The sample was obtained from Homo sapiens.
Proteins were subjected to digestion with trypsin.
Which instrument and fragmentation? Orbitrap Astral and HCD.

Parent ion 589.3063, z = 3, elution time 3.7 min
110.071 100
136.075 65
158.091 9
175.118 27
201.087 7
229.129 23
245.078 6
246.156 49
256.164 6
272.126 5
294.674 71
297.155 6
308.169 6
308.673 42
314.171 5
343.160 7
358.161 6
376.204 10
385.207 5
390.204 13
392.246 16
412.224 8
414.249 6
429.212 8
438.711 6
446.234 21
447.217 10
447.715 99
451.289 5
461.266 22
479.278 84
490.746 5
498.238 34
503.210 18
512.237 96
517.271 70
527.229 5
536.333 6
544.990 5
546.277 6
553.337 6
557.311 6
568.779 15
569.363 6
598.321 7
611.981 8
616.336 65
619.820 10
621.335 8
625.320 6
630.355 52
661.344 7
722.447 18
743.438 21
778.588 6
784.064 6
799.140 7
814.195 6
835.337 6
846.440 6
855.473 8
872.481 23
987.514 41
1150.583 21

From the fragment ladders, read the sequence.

Charge 3+ and m/z 589.3063 put the neutral mass of the precursor at 1764.897 Da.

The y-ion series, read from the C-terminus, with a start of 19.018 (water plus a proton):
y1 175.118: +156.100 = R
y2 246.156: +71.038 = A
y4 446.234: +200.078 = possibly A + E (order not shown)
y5 517.271: +71.037 = A
y6 630.355: +113.084 = L/I
y7 743.438: +113.083 = L/I
y8 872.481: +129.043 = E
y9 987.514: +115.033 = D
Going from the last y ion to the whole peptide (MH+): 778.39 = a stretch of undetermined residues

With a proton (1.007) as the starting point, the b ladder from the N-terminus reads:
b1 392.246: +391.239 = S with the terminal +304.21
b2 479.278: +87.032 = S
b3 616.336: +137.058 = H

Across the two ladders, b 616.336 to the complement of y 987.514: 163.06 = Y

That gives (+304.21)-SSHYDELLA[200.078 Da]AR; these steps do not settle the rest. Read L as L or I.

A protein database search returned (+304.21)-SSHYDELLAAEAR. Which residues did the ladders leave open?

The gap of 200.078 is AE, calculated 200.080.
Peptide mass: 1764.897 Da (calculated).

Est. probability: 99%
Ions assigned: [(175.118, "y1"), (246.156, "y2"), (446.234, "y4"), (517.271, "y5"), (630.355, "y6"), (743.438, "y7"), (872.481, "y8"), (987.514, "y9"), (392.246, "b1"), (479.278, "b2"), (616.336, "b3"), (308.673, "b3++"), (390.204, "b4++"), (447.715, "b5++"), (512.237, "b6++"), (568.779, "b7++"), (625.320, "b8++"), (158.091, "y1-NH3"), (229.129, "y2-NH3"), (429.212, "y4-NH3"), (461.266, "b2-H2O"), (598.321, "b3-H2O"), (438.711, "b5-H2O++"), (201.087, "internal AE"), (245.078, "internal DE"), (256.164, "internal LAA"), (343.160, "internal AAEA"), (358.161, "internal DEL"), (385.207, "internal LAAE"), (110.071, "immonium H"), (136.075, "immonium Y")]